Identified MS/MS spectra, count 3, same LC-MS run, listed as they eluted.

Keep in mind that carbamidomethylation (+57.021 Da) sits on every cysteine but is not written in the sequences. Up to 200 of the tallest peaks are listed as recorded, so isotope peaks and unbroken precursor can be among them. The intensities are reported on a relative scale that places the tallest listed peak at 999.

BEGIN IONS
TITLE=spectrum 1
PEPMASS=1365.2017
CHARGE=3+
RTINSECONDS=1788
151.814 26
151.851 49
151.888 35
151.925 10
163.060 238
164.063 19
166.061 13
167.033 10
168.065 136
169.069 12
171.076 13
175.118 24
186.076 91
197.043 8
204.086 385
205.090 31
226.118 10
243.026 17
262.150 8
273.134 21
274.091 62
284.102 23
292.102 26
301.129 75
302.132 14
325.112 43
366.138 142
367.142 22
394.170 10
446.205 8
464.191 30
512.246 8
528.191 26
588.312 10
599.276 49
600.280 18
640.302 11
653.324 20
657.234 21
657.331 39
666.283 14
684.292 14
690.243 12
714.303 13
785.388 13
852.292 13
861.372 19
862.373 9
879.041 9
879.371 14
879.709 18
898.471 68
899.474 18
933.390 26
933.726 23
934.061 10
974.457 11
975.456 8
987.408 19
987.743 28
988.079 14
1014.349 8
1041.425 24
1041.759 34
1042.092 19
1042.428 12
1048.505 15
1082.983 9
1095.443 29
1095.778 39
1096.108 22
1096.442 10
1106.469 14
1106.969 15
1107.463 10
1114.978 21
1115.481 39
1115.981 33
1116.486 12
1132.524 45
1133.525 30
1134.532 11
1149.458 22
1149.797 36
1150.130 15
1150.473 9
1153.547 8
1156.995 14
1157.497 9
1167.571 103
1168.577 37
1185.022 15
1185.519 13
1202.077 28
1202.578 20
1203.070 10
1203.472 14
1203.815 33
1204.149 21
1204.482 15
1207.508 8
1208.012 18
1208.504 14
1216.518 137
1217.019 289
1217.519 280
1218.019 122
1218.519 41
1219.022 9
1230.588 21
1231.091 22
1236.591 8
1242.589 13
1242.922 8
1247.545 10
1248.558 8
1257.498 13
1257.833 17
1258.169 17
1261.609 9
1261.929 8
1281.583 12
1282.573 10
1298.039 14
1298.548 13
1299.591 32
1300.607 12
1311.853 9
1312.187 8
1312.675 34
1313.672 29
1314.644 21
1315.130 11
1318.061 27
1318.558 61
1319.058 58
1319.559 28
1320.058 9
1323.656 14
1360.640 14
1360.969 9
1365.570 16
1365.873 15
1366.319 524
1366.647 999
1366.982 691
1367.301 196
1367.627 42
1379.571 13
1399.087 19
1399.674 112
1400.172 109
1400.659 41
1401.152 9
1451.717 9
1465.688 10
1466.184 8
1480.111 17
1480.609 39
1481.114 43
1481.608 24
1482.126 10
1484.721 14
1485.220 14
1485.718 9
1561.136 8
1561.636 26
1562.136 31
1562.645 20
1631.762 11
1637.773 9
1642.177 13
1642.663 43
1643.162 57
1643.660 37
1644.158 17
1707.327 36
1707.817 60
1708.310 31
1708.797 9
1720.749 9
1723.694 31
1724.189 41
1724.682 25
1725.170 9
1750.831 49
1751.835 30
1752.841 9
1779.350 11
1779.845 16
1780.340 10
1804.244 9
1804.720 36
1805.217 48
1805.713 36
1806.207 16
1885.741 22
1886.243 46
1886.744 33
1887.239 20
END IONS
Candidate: YHYNGSLM(+15.99)DGTLFDSSYSR carrying about 1865 Da of N-glycan of unsettled composition, strong, 90%
Precursor neutral mass: 4092.583 Da
Peak annotations: 204.086 (HexNAc oxonium) | 1217.019 (Y1++ 13C) | 1217.519 (Y1++ 13C2) | 366.138 (HexHexNAc oxonium) | 1216.518 (Y1++) | 168.065 (HexNAc-2H2O oxonium) | 1218.019 (Y1++ 13C3) | 186.076 (HexNAc-H2O oxonium) | 301.129 (b_2) | 1318.558 (Y2++ 13C) | 1319.058 (Y2++ 13C2) | 599.276 (y_5) | 1132.524 (y_10) | 1481.114 (Y4++ 13C2) | 1115.481 (Y0++ 13C) | 1480.609 (Y4++ 13C) | 1115.981 (Y0++ 13C2) | 205.090 (HexNAc oxonium 13C) | 1562.136 (Y5++ 13C2) | 1133.525 (y_10 13C) | 464.191 (b_3) | 1319.559 (Y2++ 13C3) | 1318.061 (Y2++) | 528.191 (Hex2HexNAc oxonium) | 1561.636 (Y5++ 13C) | 1481.608 (Y4++ 13C3) | 175.118 (y_1) | 367.142 (HexHexNAc oxonium 13C) | 273.134 (a_2) | 1114.978 (Y0++) | 1562.645 (Y5++ 13C3) | 1399.087 (Y3++) | 861.372 (y_7) | 879.709 (Y2+++ 13C2) | 600.280 (y_5 13C) | 1480.111 (Y4++) | 302.132 (b_2 13C) | 879.371 (Y2+++ 13C) | 714.303 (y_6) | 169.069 (HexNAc-2H2O oxonium 13C) | 1116.486 (Y0++ 13C3) | 1134.532 (y_10 13C2) | 974.457 (y_8) | 1247.545 (y_11) | 879.041 (Y2+++) | 862.373 (y_7 13C) | 262.150 (y_2) | 1561.136 (Y5++) | 975.456 (y_8 13C) | 1248.558 (y_11 13C)

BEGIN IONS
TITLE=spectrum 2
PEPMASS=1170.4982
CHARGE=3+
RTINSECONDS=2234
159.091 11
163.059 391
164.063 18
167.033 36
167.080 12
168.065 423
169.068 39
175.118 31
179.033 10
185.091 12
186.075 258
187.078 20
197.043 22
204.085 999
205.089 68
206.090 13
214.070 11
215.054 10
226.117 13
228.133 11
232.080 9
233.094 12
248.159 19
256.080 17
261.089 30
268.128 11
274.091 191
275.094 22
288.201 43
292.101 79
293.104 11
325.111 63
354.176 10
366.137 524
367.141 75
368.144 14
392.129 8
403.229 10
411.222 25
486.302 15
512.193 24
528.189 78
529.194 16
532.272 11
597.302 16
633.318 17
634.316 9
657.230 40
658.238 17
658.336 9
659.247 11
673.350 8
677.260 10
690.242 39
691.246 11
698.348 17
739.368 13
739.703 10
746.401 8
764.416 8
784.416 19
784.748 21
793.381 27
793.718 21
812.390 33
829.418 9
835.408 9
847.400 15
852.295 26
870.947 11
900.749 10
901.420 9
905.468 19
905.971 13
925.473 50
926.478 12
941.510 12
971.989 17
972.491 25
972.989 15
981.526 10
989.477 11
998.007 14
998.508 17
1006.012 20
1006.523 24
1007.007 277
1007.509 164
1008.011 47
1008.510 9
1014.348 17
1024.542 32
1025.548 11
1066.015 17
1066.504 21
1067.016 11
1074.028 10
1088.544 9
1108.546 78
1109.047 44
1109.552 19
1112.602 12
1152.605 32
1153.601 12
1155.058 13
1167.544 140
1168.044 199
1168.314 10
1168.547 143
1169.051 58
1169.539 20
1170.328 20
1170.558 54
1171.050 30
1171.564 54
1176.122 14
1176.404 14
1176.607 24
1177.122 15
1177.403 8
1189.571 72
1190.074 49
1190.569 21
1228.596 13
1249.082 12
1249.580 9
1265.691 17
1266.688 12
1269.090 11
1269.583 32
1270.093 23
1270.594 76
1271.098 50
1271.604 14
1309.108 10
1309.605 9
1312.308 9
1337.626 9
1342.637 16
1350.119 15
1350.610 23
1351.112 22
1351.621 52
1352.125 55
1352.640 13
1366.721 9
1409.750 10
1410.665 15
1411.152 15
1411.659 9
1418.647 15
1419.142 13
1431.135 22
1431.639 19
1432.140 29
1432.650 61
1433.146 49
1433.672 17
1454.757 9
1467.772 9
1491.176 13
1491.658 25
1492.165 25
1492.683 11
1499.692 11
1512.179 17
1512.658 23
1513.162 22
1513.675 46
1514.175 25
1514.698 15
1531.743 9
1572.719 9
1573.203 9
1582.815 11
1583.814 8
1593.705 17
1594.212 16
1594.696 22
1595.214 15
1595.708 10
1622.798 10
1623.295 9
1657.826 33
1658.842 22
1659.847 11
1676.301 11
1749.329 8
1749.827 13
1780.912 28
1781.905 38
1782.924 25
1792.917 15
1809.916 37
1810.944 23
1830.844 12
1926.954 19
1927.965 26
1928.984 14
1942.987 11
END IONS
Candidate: MEMPSTPQQLQNLTEDIR with an N-glycan of about 1378 Da, composition not settled, strong, 90%
Precursor neutral mass: 3508.473 Da
Peak annotations: 204.085 (HexNAc oxonium) | 366.137 (HexHexNAc oxonium) | 168.065 (HexNAc-2H2O oxonium) | 186.075 (HexNAc-H2O oxonium) | 1168.044 (Y1++ 13C) | 1168.547 (Y1++ 13C2) | 1167.544 (Y1++) | 528.189 (Hex2HexNAc oxonium) | 367.141 (HexHexNAc oxonium 13C) | 205.089 (HexNAc oxonium 13C) | 1432.650 (Y4++ 13C3) | 1169.051 (Y1++ 13C3) | 1351.621 (Y3++ 13C3) | 288.201 (y_2) | 169.068 (HexNAc-2H2O oxonium 13C) | 1269.583 (Y2++ 13C) | 175.118 (y_1) | 261.089 (b_2) | 1432.140 (Y4++ 13C2) | 1350.610 (Y3++ 13C) | 1270.093 (Y2++ 13C2) | 1431.135 (Y4++) | 1351.112 (Y3++ 13C2) | 187.078 (HexNAc-H2O oxonium 13C) | 1431.639 (Y4++ 13C) | 1066.015 (Y0++) | 633.318 (y_5) | 529.194 (Hex2HexNAc oxonium 13C) | 1350.119 (Y3++) | 368.144 (HexHexNAc oxonium 13C2) | 226.117 (int(PQ)) | 233.094 (a_2) | 185.091 (int(PS)) | 167.080 (int(PS-H2O)) | 532.272 (y_4) | 228.133 (int(NL)) | 1269.090 (Y2++) | 354.176 (int(PQQ)) | 634.316 (y_5 13C)

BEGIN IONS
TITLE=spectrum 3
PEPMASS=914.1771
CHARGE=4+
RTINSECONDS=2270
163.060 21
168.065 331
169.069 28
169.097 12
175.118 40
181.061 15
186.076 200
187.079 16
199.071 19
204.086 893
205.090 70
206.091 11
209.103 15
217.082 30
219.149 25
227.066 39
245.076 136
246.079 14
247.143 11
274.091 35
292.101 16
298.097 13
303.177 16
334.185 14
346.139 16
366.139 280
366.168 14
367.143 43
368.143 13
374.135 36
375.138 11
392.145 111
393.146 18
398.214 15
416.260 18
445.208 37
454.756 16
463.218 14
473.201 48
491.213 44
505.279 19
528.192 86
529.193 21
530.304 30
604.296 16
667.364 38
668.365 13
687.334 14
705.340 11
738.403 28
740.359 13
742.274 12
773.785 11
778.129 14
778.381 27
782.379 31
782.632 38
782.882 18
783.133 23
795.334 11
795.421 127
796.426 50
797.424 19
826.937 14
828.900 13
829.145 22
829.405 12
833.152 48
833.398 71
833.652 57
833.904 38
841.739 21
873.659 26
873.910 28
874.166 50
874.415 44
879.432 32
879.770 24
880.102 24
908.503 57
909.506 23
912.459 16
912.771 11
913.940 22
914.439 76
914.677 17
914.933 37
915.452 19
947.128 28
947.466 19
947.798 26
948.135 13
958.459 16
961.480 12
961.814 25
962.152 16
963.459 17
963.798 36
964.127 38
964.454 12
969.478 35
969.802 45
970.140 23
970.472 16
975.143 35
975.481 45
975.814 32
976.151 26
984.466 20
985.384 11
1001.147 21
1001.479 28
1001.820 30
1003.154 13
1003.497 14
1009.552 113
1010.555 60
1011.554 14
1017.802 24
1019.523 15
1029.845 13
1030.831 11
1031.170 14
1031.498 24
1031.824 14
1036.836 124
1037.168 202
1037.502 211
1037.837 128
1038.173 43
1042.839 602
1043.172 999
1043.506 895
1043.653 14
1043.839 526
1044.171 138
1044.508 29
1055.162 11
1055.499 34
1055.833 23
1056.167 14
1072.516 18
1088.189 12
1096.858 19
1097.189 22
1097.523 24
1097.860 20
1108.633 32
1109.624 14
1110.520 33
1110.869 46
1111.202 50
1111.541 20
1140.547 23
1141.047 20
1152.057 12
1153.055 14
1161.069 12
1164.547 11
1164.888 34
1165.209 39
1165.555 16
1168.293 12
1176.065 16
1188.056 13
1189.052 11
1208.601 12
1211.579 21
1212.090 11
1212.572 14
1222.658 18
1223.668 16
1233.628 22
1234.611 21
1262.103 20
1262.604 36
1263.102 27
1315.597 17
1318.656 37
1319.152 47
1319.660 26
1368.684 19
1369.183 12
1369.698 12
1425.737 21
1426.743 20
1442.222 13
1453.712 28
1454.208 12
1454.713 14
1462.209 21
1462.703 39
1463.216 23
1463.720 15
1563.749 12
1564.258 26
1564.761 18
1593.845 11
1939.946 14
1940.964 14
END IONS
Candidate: EDFVLTAAHCWGSNINVTLGAHNIQR carrying about 730 Da of N-glycan of unsettled composition, strong, 90%
Precursor neutral mass: 3652.679 Da
Peak annotations: 1043.172 (Y1+++ 13C) | 1043.506 (Y1+++ 13C2) | 204.086 (HexNAc oxonium) | 1042.839 (Y1+++) | 1043.839 (Y1+++ 13C3) | 168.065 (HexNAc-2H2O oxonium) | 366.139 (HexHexNAc oxonium) | 186.076 (HexNAc-H2O oxonium) | 245.076 (b_2) | 795.421 (y_7) | 1009.552 (y_9) | 392.145 (b_3) | 528.192 (Hex2HexNAc oxonium) | 833.398 (Y2++++ 13C) | 205.090 (HexNAc oxonium 13C) | 1010.555 (y_9 13C) | 833.652 (Y2++++ 13C2) | 908.503 (y_8) | 874.166 (Y3++++ 13C2) | 796.426 (y_7 13C) | 833.152 (Y2++++) | 473.201 (b_4-H2O) | 975.481 (Y0+++ 13C) | 491.213 (b_4) | 874.415 (b_24+++) | 367.143 (HexHexNAc oxonium 13C) | 175.118 (y_1) | 1462.703 (Y0++ 13C) | 227.066 (b_2-H2O) | 667.364 (y_5) | 833.904 (Y2++++ 13C3) | 782.632 (Y1++++ 13C) | 374.135 (b_3-H2O) | 975.143 (Y0+++) | 975.814 (Y0+++ 13C2) | 782.379 (Y1++++) | 530.304 (y_4) | 217.082 (a_2) | 873.910 (Y3++++ 13C) | 169.069 (HexNAc-2H2O oxonium 13C) | 738.403 (y_6) | 976.151 (Y0+++ 13C3) | 873.659 (Y3++++) | 219.149 (int(FV-CO)) | 783.133 (Y1++++ 13C3) | 1463.216 (Y0++ 13C2) | 909.506 (y_8 13C) | 1462.209 (Y0++) | 529.193 (Hex2HexNAc oxonium 13C) | 797.424 (y_7 13C2) | 505.279 (y_9++) | 393.146 (b_3 13C) | 782.882 (Y1++++ 13C2) | 1222.658 (y_11) | 416.260 (y_3) | 1223.668 (y_11 13C) | 604.296 (b_5) | 187.079 (HexNAc-H2O oxonium 13C) | 303.177 (y_2) | 454.756 (y_8++) | 209.103 (int(AH)) | 1463.720 (Y0++ 13C3) | 398.214 (y_7++) | 1940.964 (y_17 13C) | 1939.946 (y_17) | 463.218 (a_4) | 246.079 (b_2 13C) | 1011.554 (y_9 13C2) | 687.334 (b_6-H2O) | 334.185 (y_5++) | 740.359 (y_20+++) | 298.097 (int(HC)) | 368.143 (HexHexNAc oxonium 13C2) | 668.365 (y_5 13C) | 375.138 (b_3-H2O 13C) | 206.091 (HexNAc oxonium 13C2) | 247.143 (int(FV))

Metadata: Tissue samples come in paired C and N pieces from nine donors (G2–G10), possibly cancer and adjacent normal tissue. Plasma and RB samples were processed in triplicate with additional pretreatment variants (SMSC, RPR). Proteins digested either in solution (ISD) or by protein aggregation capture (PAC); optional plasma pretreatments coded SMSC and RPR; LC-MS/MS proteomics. Proteins were subjected to digestion with trypsin. The data were collected using HCD fragmentation.